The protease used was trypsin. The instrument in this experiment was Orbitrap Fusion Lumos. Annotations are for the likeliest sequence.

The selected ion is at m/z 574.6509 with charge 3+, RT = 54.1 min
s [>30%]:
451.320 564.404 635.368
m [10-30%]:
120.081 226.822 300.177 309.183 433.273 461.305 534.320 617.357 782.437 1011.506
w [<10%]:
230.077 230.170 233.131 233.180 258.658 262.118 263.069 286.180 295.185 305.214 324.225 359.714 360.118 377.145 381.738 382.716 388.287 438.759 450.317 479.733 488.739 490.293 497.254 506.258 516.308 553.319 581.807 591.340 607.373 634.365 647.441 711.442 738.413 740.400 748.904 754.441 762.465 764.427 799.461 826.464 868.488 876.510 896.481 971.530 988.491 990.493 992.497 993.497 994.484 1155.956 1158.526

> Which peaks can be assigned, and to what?
451.320 y1 +K[+304.2071] | 564.404 y2 +I | 711.442 y3 +M[+15.9949] | 826.464 y4 +D | 433.273 b1 +[+304.2071]-Q | 534.320 b2 +T | 635.368 b3 +T | 782.437 b4 +F | 896.481 b5 +N | 1011.506 b6 +D | 647.441 y3-CH4SO | 762.465 y4-CH4SO | 876.510 y5-CH4SO | 516.308 b2-H2O | 617.357 b3-H2O | 764.427 b4-H2O | 993.497 b6-H2O | 994.484 b6-NH3 | 607.373 a3 | 754.441 a4 | 868.488 a5 | 553.319 precursor-CH4SO+++ | 230.077 ND internal | 262.118 FN internal | 263.069 DM[+15.9949] internal | 377.145 FND internal | 120.081 imm F | 305.214 cleaved tag

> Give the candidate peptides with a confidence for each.
[+304.2071]-QTTFNDM[+15.9949]IK[+304.2071] - 99%

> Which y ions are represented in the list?
y1, y2, y3 and y4.

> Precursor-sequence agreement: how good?
The mass error is -0.4 ppm, as the calculated m/z is 574.6511.